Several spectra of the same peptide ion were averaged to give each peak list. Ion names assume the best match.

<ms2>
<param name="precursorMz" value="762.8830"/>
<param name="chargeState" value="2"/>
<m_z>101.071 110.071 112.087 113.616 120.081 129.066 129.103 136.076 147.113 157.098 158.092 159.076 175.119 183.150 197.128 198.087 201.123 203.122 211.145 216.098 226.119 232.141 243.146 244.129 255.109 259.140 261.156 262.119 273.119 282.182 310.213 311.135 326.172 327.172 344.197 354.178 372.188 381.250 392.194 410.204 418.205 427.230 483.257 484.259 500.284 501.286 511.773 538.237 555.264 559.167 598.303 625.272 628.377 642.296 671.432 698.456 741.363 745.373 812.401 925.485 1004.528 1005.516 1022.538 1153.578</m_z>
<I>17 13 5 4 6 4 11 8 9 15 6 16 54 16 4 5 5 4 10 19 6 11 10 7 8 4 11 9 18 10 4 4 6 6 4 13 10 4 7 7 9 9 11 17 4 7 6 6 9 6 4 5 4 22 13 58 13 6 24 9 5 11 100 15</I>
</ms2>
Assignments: {"175.119": "y1+", "232.141": "y2+", "418.205": "y4+", "555.264": "y5+", "642.296": "y6+", "741.363": "y7+", "812.401": "y8+", "925.485": "y9+", "1022.538": "y10+", "511.773": "y10++", "1153.578": "y11+", "157.098": "b2+", "244.129": "b3+", "372.188": "b4+", "158.092": "y1-NH3+", "538.237": "y5-NH3+", "625.272": "y6-NH3+", "1004.528": "y10-H2O+", "1005.516": "y10-NH3+", "226.119": "b3-H2O+", "354.178": "b4-H2O+", "129.103": "a2+", "344.197": "a4+", "183.150": "PI-CO internal", "198.087": "SQ-H2O internal", "211.145": "PI internal", "216.098": "SQ internal", "255.109": "GSQ-H2O internal", "273.119": "GSQ internal", "282.182": "PIA internal", "381.250": "PIAV internal", "101.071": "immonium Q", "110.071": "immonium H", "112.087": "immonium R-NH3"}
Proposed peptide: VGSQMPIAVSHGEGR
P(correct): 99%
Modifications: none
Backbone bonds with an ion: 12 of 14
Taxon: Escherichia coli
Order taken from the database: V1-G2, G12-E13

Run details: Sampled organism(s): Escherichia coli. Peptides were fragmented with HCD.